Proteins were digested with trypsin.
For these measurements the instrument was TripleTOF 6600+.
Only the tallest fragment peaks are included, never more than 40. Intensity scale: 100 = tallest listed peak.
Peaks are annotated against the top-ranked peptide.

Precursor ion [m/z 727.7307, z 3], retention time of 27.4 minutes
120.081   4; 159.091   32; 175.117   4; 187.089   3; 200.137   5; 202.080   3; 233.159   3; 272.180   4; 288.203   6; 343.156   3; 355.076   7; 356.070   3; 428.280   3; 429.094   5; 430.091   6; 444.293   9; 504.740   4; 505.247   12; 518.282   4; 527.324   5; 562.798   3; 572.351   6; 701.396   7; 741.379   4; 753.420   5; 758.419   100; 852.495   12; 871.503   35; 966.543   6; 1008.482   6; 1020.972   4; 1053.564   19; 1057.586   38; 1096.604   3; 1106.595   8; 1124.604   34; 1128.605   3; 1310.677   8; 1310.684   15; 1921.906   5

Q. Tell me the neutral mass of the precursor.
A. 2180.170 Da, obtained as 3 × (m/z − 1.00728).

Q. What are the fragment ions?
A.
m/z 175.12: y1 +R
m/z 288.20: y2 +I
m/z 444.29: y4 +GV
m/z 572.35: y5 +Q
m/z 701.40: y6 +E
m/z 758.42: y7 +G
m/z 871.50: y8 +L
m/z 1057.59: y9 +W
m/z 1128.61: y10 +A
m/z 527.32: b5
m/z 753.42: b7 +PE
m/z 852.50: b8 +V
m/z 966.54: b9 +N
m/z 1053.56: b10 +S
m/z 1124.60: b11 +A
m/z 562.80: b11²⁺
m/z 1310.68: b12 +W
m/z 741.38: y7-NH3
m/z 518.28: b10-H2O²⁺
m/z 1106.60: b11-H2O
m/z 1096.60: a11
m/z 159.09: immonium W

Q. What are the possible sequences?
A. ASLRVPEVNSAWLGEQGVIR
How sure: almost certain, 99%

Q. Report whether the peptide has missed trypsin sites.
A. Cleavage was missed after R4, for a total of 1.

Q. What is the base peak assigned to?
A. m/z 758.419 is labelled y7, which refers to the last 7 residues (GEQGVIR), charge 1+.